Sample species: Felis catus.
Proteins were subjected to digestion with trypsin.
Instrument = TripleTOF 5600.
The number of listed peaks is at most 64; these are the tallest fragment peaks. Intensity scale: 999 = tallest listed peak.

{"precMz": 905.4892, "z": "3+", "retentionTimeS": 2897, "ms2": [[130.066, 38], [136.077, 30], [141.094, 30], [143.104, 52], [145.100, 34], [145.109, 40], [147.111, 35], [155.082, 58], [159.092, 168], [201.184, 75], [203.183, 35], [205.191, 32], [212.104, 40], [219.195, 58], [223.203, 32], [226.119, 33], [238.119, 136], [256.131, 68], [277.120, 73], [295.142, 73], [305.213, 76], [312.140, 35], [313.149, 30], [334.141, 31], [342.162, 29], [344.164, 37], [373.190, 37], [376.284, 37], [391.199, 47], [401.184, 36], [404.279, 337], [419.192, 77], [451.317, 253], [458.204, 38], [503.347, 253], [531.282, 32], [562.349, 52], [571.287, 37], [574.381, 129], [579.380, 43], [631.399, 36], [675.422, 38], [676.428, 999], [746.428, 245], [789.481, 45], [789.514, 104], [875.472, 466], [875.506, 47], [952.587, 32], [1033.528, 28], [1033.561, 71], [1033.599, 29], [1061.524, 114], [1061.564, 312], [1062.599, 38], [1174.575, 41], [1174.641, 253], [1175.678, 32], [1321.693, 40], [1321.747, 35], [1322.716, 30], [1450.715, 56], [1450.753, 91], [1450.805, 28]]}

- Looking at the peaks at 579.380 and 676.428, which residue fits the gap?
  The interval measures 97.048 and matches proline (P), residue mass 97.053.

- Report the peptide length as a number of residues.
  It contains 19 residues.

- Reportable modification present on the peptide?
  Yes. Modification entry: an iTRAQ 8-plex tag on the N-terminus and an iTRAQ 8-plex tag on K19.

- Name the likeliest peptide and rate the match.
  (+304.21)-VVAGDEWLFEGPGTYIPQK(+304.21), 99%

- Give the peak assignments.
  451.317 -> y1 | 579.380 -> y2 | 676.428 -> y3 | 789.514 -> y4 | 952.587 -> y5 | 404.279 -> b1 | 503.347 -> b2 | 574.381 -> b3 | 631.399 -> b4 | 746.428 -> b5 | 875.472 -> b6 | 1061.564 -> b7 | 1174.641 -> b8 | 1321.693 -> b9 | 1450.753 -> b10 | 562.349 -> y2-NH3 | 1033.528 -> y15-H2O(2+) | 376.284 -> a1 | 1033.561 -> a7 | 155.082 -> int GP | 212.104 -> int GPG | 226.119 -> int PQ | 277.120 -> int FE | 313.149 -> int GPGT | 334.141 -> int FEG | 419.192 -> int PGTY | 136.077 -> immonium Y | 159.092 -> immonium W | 305.213 -> whole tag

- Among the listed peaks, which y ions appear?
  y1, y2, y3, y4 and y5.

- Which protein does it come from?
  Major vault protein (MVP, A0ABI7ZBV4), residues 137 to 155; number of other genes with the same peptide: 1.